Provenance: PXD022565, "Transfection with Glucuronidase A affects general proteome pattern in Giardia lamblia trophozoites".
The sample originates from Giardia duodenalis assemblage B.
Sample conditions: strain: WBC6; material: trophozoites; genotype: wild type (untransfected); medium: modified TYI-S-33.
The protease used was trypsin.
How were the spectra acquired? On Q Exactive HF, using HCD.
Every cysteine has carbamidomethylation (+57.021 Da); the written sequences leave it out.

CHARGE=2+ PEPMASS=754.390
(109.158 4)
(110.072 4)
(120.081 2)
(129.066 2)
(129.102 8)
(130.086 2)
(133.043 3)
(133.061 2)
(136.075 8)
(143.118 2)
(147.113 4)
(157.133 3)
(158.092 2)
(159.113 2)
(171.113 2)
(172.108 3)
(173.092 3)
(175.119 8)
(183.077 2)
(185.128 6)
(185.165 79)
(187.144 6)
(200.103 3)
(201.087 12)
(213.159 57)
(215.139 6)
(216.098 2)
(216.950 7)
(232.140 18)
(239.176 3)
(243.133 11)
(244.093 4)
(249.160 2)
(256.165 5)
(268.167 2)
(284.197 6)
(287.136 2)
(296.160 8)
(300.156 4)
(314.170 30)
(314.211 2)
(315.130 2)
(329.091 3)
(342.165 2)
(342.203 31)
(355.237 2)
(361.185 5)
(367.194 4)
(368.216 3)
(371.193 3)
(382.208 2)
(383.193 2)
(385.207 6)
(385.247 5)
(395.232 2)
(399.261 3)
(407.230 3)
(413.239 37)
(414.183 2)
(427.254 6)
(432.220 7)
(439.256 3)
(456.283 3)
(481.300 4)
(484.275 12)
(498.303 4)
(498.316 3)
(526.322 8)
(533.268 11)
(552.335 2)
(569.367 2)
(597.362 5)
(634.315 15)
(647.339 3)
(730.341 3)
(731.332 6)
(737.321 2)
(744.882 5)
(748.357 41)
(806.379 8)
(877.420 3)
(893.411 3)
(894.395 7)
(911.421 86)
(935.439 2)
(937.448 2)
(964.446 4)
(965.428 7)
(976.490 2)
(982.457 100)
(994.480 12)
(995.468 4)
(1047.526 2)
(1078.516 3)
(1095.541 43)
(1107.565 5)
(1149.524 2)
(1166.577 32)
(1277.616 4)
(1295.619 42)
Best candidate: VIEALAYNTTAEGR
Confidence: very high, 99%
Also possible: nothing close
Backbone bonds with an ion: 12 of 13; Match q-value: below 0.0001; Protein: Kinesin motor domain protein/ Kinesin-3 (QR46_0546, A0A132P0E9); Taxon: Giardia duodenalis; Precursor neutral mass: 1506.765 Da; Order not shown by the fragments: V1-I2
Annotation: y1 175.119 | y2 232.140 | y3 361.185 | y4 432.220 | y5 533.268 | y6 634.315 | y7 748.357 | y8 911.421 | y9 982.457 | y10 1095.541 | y11 1166.577 | y12 1295.619 | b2 213.159 | b3 342.203 | b4 413.239 | b5 526.322 | b6 597.362 | y1-NH3 158.092 | y7-H2O 730.341 | y7-NH3 731.332 | y8-H2O 893.411 | y8-NH3 894.395 | y9-H2O 964.446 | y9-NH3 965.428 | y10-NH3 1078.516 | y12-H2O 1277.616 | b4-H2O 395.232 | a2 185.165 | a4 385.247 | a6 569.367 | AL-CO internal 157.133 | TA internal 173.092 | EA-H2O internal 183.077 | AL internal 185.128 | EA internal 201.087 | IE-CO internal 215.139 | NT internal 216.098 | IE internal 243.133 | ALA internal 256.165 | IEA-H2O internal 296.160 | IEA internal 314.170 | EALA internal 385.207 | IEAL internal 427.254 | immonium Y 136.075